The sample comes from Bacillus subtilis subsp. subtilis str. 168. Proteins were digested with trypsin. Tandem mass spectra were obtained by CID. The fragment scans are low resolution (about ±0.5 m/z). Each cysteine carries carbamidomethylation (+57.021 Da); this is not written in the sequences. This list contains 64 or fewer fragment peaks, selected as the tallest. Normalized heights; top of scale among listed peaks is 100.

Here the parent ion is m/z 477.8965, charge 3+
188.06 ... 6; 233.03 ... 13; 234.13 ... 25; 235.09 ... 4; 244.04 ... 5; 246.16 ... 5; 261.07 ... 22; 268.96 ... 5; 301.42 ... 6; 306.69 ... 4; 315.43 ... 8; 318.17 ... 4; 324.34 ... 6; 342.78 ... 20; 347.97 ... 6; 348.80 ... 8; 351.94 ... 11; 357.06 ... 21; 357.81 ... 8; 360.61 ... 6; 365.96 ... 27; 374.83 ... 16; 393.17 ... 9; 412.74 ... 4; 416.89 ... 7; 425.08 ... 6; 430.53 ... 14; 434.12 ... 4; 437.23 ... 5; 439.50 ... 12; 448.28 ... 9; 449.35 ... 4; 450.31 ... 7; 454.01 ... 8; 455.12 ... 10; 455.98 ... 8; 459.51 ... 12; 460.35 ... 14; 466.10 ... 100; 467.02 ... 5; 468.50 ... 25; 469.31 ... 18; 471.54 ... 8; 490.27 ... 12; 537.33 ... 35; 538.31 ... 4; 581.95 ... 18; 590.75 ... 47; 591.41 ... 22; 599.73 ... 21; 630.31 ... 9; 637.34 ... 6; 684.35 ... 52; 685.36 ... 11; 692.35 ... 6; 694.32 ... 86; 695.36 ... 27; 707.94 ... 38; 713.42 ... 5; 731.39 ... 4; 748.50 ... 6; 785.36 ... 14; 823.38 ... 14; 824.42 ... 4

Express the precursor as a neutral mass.
That works out to 1430.668 Da: (m/z − 1.00728) × 3.

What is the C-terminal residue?
Residue: lysine (K).

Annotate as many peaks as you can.
234.13: y2 +SK
450.31: y4 +TD
537.33: y5 +S
684.35: y6 +F
342.78: y6(2+)
785.36: y7 +T
393.17: y7(2+)
748.50: b6
374.83: b6(2+)
448.28: b7(2+) +F
599.73: b10(2+) +STD
630.31: b5-NH3
590.75: b10-H2O(2+)
538.31: y5 13C
685.36: y6 13C

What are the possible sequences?
  QKDQFTFSTDSK	very strong, 99%

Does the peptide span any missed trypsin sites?
1 (after K2).

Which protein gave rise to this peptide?
Probable siderophore-binding lipoprotein YfiY (yfiY, O31567), residues 234 to 245.

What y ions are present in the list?
y2, y4, y5, y6 and y7.